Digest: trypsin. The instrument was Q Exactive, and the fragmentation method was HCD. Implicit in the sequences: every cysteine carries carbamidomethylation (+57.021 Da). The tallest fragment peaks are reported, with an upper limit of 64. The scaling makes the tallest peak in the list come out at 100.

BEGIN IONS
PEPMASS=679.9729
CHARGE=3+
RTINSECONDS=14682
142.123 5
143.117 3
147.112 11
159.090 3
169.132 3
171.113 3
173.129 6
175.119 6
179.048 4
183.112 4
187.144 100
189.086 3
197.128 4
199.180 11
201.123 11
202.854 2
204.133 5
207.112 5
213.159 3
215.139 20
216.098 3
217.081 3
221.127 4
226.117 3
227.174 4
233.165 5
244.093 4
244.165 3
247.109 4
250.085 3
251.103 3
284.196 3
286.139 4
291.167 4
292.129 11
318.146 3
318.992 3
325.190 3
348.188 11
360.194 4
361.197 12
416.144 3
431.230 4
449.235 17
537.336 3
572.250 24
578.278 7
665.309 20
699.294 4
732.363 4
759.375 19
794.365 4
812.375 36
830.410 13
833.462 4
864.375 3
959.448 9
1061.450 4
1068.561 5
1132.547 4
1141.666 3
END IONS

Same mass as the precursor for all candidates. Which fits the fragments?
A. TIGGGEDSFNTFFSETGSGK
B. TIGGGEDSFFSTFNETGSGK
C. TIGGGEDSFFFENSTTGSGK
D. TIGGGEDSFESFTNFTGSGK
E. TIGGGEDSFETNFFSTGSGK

The answer is A. The b and y ions that match come to 11 for A, 8 for B, 7 for C, 7 for D and 8 for E.

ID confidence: 99%
Labelled peaks: 143.117 is internal IG-CO, 147.112 is y1+, 171.113 is internal IG, 187.144 is a2+, 189.086 is internal SE-CO, 197.128 is b2-H2O+, 204.133 is y2+, 215.139 is b2+, 216.098 is internal NT, 217.081 is internal SE, 244.093 is internal GGE, 244.165 is a3+, 291.167 is y3+, 348.188 is y4+, 431.230 is y5-H2O+, 449.235 is y5+, 578.278 is y6+, 665.309 is y7+, 699.294 is b8-H2O+, 794.365 is y8-H2O+, 812.375 is y8+, 864.375 is b9+, 959.448 is y9+, 1061.450 is b11-H2O+